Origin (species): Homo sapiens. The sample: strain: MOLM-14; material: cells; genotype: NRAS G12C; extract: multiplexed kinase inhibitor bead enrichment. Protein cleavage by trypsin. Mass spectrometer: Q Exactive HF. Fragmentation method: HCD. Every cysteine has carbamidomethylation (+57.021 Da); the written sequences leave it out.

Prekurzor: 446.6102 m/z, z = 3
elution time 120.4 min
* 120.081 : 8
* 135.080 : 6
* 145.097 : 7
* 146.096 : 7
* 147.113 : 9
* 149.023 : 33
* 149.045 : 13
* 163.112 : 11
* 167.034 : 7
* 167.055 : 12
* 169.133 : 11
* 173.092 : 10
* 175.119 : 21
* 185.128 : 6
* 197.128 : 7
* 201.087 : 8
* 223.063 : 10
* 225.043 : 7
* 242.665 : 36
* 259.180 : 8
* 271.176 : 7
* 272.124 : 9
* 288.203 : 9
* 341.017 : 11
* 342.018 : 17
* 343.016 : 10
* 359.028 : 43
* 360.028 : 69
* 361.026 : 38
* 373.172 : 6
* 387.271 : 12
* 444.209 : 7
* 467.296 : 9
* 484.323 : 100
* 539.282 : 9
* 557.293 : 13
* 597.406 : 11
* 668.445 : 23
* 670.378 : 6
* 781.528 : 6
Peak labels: 175.12 y1 | 288.20 y2 | 387.27 y3 | 484.32 y4 | 242.67 y4²⁺ | 597.41 y5 | 668.45 y6 | 781.53 y7 | 173.09 b2 | 373.17 b4 | 444.21 b5 | 557.29 b6 | 670.38 b7 | 271.18 y2-NH3 | 467.30 y4-NH3 | 539.28 b6-H2O | 145.10 a2 | 169.13 internal PV-CO | 185.13 internal AL | 197.13 internal PV | 201.09 internal AE | 272.12 internal AEA
Best candidate: ATAEALLALPVLR, 0.99
PTMs: none
Elemental formula: C61H108N16O17
Precursor error: +0.7 ppm
Explained intensity: 51%
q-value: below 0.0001
Source protein: Membrane-associated tyrosine- and threonine-specific cdc2-inhibitory kinase (PKMYT1, Q99640)
Residues: 348-360
Precursor neutral mass: 1336.809 Da